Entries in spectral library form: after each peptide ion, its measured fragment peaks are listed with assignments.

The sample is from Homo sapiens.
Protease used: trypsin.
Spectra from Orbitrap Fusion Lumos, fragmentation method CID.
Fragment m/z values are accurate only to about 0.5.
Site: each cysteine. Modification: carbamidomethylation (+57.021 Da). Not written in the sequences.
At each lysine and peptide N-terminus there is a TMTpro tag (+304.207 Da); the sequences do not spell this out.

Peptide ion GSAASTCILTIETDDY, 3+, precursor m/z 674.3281
297.11 -> I=90 "y2"
332.09 -> I=61
381.33 -> I=109
415.67 -> I=117
443.12 -> I=73
461.15 -> I=338
470.36 -> I=88 "b7 2+"
481.37 -> I=559
495.11 -> I=72 "y4-H2O"
513.15 -> I=188 "y4"
514.06 -> I=62 "y4 M+1"
517.86 -> I=73 "b8-H2O 2+"
520.45 -> I=63
526.83 -> I=506 "b8 2+"
574.19 -> I=79
575.03 -> I=55
583.42 -> I=785 "b9 2+"
591.32 -> I=145 "b4"
596.06 -> I=71
602.18 -> I=67
606.27 -> I=78
616.06 -> I=99
624.83 -> I=700 "b10-H2O 2+"
634.04 -> I=729 "b10 2+"
642.15 -> I=581 "y5"
643.15 -> I=184 "y5 M+1"
644.22 -> I=53
646.16 -> I=55
647.47 -> I=75
648.42 -> I=61
653.74 -> I=73
656.57 -> I=240
658.49 -> I=83
659.58 -> I=86
662.49 -> I=441
663.31 -> I=83
665.40 -> I=107
681.55 -> I=999 "b11-H2O 2+"
690.45 -> I=486 "b11 2+"
712.03 -> I=78
737.06 -> I=102
746.41 -> I=76
755.31 -> I=919 "y6"
779.30 -> I=59 "b6"
788.24 -> I=56
796.57 -> I=68 "b13-H2O 2+"
805.54 -> I=360 "b13 2+"
838.11 -> I=82
848.32 -> I=60
854.15 -> I=122 "b14-H2O 2+"
856.28 -> I=260 "y7"
857.30 -> I=121 "y7 M+1"
863.12 -> I=121 "b14 2+"
903.09 -> I=54
911.76 -> I=371
920.67 -> I=630 "b15 2+"
939.36 -> I=87 "b7"
969.29 -> I=92 "y8"
970.31 -> I=93
1052.42 -> I=74 "b8"
1165.48 -> I=78 "b9"
1166.63 -> I=72 "b9 M+1"
1379.66 -> I=123 "b11"
1380.69 -> I=119 "b11 M+1"
Posterior probability: 0.99

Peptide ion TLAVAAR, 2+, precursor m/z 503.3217
158.17 -> I=18
175.09 -> I=70 "y1"
229.09 -> I=36 "y2-NH3"
230.25 -> I=37
295.73 -> I=12
300.22 -> I=45 "y3-NH3"
305.18 -> I=12
317.21 -> I=22 "y3"
345.09 -> I=47
380.66 -> I=92
388.29 -> I=11
399.12 -> I=16
406.05 -> I=50 "b1"
407.52 -> I=22
416.33 -> I=12
445.70 -> I=25
451.26 -> I=18
470.21 -> I=11
473.19 -> I=21
481.25 -> I=148
482.21 -> I=65
485.13 -> I=21
487.33 -> I=31 "y5"
494.22 -> I=210 "precursor-H2O 2+"
497.45 -> I=24
498.45 -> I=11
519.35 -> I=15
519.97 -> I=16
520.62 -> I=15
534.97 -> I=13
590.28 -> I=133 "b3"
600.29 -> I=65 "y6"
601.12 -> I=13 "y6 M+1"
689.30 -> I=193 "b4"
701.38 -> I=13
760.33 -> I=134 "b5"
774.16 -> I=19
776.29 -> I=59
830.45 -> I=17
831.43 -> I=174 "b6"
832.43 -> I=25 "b6 M+1"
833.20 -> I=15
845.47 -> I=31
846.44 -> I=125
847.36 -> I=126
848.53 -> I=549
850.53 -> I=999
875.38 -> I=28
876.31 -> I=24
878.38 -> I=42
879.33 -> I=25
Posterior probability: 0.99